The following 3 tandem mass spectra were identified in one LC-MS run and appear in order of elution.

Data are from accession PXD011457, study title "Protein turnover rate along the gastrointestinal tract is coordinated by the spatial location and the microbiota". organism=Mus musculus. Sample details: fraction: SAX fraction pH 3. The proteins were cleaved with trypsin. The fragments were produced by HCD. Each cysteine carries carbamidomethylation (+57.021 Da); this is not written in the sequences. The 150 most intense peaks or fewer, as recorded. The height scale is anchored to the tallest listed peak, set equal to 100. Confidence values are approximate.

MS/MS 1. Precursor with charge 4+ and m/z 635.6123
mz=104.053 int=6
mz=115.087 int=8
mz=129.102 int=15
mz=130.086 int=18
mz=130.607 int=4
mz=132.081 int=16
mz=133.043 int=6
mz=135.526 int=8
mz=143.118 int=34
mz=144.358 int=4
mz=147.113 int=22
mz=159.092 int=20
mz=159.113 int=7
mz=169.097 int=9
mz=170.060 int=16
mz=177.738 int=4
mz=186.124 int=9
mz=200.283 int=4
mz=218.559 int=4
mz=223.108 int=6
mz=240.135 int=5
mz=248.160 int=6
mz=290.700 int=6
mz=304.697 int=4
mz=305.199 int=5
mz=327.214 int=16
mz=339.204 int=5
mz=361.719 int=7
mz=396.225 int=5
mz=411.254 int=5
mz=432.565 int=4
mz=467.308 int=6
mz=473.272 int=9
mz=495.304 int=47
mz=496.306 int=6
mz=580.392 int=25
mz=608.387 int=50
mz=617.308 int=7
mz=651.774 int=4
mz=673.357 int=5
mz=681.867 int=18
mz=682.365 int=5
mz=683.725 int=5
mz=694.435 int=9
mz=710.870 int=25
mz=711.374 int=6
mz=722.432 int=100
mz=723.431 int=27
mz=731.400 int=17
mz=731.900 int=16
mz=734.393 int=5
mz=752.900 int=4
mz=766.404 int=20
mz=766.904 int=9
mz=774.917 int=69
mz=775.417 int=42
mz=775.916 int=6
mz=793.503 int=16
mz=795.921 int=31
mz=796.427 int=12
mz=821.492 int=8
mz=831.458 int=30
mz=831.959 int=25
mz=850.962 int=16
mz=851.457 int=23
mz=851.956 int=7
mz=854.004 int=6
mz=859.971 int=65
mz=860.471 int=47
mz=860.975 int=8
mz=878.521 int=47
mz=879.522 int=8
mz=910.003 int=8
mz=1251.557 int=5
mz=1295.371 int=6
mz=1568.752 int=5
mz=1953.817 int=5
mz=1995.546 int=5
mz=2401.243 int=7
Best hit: GIRPAINVGLSVSRVGSAAQTRAMK
Confidence: highly likely, 90%
PTMs: none; Monoisotopic mass: 2538.4177 Da
Fragment ions:
ion	m/z
y1 +K	147.11
y6	734.39
y13 2+	681.87
y14 2+ +V	731.40
y15 2+ +S	774.92
y16 2+ +L	831.46
y17 2+ +G	859.97
b3 +GIR	327.21
b5 +PA	495.30
b6 +I	608.39
b6 2+	304.70
b7 +N	722.43
b7 2+	361.72
b8 +V	821.49
b8 2+	411.25
b9 +G	878.52
y1-H2O	129.10
y1-NH3	130.09
y13-NH3 2+	673.36
y15-NH3 2+	766.40
y17-H2O 2+	850.96
y17-NH3 2+	851.46
a2	143.12
a5	467.31
a6	580.39
a7	694.44
a8	793.50
int. PA	169.10
int. PAIN	396.23
Imm-M	104.05
b5 isotope	496.31
y13 2+ isotope	682.37
b7 isotope	723.43
y14 2+ isotope	731.90
y15-NH3 2+ isotope	766.90
y15 2+ isotope	775.42
y15 2+ 2nd isotope	775.92
y16 2+ isotope	831.96
y17-NH3 2+ isotope	851.96
y17 2+ isotope	860.47
y17 2+ 2nd isotope	860.98
b9 isotope	879.52

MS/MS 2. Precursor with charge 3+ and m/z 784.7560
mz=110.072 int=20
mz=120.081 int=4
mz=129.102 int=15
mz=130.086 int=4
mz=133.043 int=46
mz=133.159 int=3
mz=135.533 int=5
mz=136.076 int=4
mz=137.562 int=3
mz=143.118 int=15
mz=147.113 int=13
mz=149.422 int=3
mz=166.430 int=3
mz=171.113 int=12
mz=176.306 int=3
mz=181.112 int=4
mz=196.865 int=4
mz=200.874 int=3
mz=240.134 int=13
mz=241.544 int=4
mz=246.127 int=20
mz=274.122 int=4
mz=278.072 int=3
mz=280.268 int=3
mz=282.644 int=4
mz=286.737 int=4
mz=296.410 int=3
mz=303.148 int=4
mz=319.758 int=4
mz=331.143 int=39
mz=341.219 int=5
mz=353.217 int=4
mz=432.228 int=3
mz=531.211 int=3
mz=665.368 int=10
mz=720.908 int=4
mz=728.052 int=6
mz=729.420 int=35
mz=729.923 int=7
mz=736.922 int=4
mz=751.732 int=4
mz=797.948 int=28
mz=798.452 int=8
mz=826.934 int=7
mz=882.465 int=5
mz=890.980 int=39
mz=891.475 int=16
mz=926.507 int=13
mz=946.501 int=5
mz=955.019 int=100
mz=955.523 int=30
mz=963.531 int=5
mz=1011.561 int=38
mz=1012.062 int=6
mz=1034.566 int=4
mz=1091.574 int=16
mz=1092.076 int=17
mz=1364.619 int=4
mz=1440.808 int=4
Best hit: VACIGAWHPARVAFSVARAGQK
Confidence: highly likely, 90%
PTMs: only the fixed ones; Monoisotopic mass: 2351.2433 Da
Fragment ions:
ion	m/z
y1 +K	147.11
y9	963.53
y10 +A	1034.57
y14 2+	729.42
y15 2+ +H	797.95
y16 2+ +W	890.98
y17 2+ +A	926.51
y18 2+ +G	955.02
y19 2+ +I	1011.56
y20 2+ +C	1091.57
y20 3+	728.05
y21 3+ +A	751.73
b2 +VA	171.11
b3 +C	331.14
y1-H2O	129.10
y1-NH3	130.09
y9-NH3	946.50
y14-NH3	1440.81
y14-NH3 2+	720.91
a2	143.12
a3	303.15
int. CI-CO	246.13
int. CI	274.12
Imm-H	110.07
Imm-F	120.08
Imm-C(cam)	133.04
y14 2+ isotope	729.92
y15 2+ isotope	798.45
y16 2+ isotope	891.48
y18 2+ isotope	955.52
y19 2+ isotope	1012.06
y20 2+ isotope	1092.08

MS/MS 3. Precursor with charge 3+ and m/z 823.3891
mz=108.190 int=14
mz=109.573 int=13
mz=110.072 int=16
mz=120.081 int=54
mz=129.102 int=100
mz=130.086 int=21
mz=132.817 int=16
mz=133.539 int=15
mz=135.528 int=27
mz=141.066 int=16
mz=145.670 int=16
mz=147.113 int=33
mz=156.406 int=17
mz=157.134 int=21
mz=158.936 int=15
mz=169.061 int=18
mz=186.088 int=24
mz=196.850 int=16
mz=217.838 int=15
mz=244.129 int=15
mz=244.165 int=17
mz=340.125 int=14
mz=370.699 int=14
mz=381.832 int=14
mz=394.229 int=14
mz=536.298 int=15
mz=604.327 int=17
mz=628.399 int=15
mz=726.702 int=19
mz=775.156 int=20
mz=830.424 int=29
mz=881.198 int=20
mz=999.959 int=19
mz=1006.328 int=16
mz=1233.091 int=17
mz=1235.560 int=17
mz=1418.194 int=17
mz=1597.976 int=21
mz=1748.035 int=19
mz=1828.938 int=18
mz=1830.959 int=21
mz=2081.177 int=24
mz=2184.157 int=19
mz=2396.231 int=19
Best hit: ANNGICFLRFDDTNPEKEEAK
Confidence: highly likely, 90%
PTMs: only the fixed ones; Monoisotopic mass: 2467.1438 Da
Fragment ions:
ion	m/z
y1 +K	147.11
y5	604.33
y7 +PE	830.42
y16 2+	999.96
b2 +AN	186.09
y1-H2O	129.10
y1-NH3	130.09
b2-NH3	169.06
b4-NH3	340.13
Imm-F	120.08